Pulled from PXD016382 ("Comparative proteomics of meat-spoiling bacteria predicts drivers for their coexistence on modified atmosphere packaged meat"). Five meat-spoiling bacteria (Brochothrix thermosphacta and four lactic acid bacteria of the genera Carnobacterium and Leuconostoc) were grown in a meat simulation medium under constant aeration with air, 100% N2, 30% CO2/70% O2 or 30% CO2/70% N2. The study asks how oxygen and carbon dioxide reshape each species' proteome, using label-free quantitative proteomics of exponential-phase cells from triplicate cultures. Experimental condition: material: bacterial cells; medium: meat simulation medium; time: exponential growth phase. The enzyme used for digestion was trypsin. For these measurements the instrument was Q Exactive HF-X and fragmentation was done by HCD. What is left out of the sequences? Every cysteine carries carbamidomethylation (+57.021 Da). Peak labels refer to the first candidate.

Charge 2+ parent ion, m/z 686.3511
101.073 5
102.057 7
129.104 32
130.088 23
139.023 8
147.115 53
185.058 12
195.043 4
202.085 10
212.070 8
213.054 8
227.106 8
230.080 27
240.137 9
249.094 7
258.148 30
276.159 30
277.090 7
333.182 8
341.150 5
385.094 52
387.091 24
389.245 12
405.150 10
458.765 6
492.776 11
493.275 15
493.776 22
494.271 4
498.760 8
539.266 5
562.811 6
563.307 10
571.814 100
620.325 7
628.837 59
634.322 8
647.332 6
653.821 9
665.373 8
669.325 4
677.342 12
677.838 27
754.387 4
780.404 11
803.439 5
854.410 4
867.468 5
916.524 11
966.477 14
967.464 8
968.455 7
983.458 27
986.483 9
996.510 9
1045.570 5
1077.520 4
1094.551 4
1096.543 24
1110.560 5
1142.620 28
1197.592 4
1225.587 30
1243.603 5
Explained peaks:
102.057 E immonium
129.104 y1-H2O
130.088 y1-NH3
147.115 y1
202.085 a2
212.070 b2-H2O
213.054 b2-NH3
227.106 int PE
230.080 b2
258.148 y2-H2O
276.159 y2
341.150 int NPE
389.245 y3
458.765 y7^2+
562.811 y9-H2O^2+
563.307 y9-NH3^2+
571.814 y9^2+
620.325 y10-NH3^2+
628.837 y10^2+
647.332 y5
677.342 p-H2O^2+
677.838 p-NH3^2+
754.387 int PELREE
803.439 y6
854.410 b7
916.524 y7
983.458 b8
1045.570 y8
1096.543 b9
1142.620 y9
1197.592 a10
1225.587 b10
Likeliest peptide: DNPELREEIEK
Estimated probability: 0.99
PTMs: none | Formula: C57H94N16O23 | Theoretical neutral mass: 1370.6678 Da | Precursor error: +14.5 ppm | Explained intensity: 66% | Bonds covered: 10 of 10 | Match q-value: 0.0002 | Protein: Protein RecA (recA, A0A2R8A241) | Residues: 310-320 | Taxon: Carnobacterium divergens | Observed mass: 1370.688 Da | Order not fixed by the main ion series: none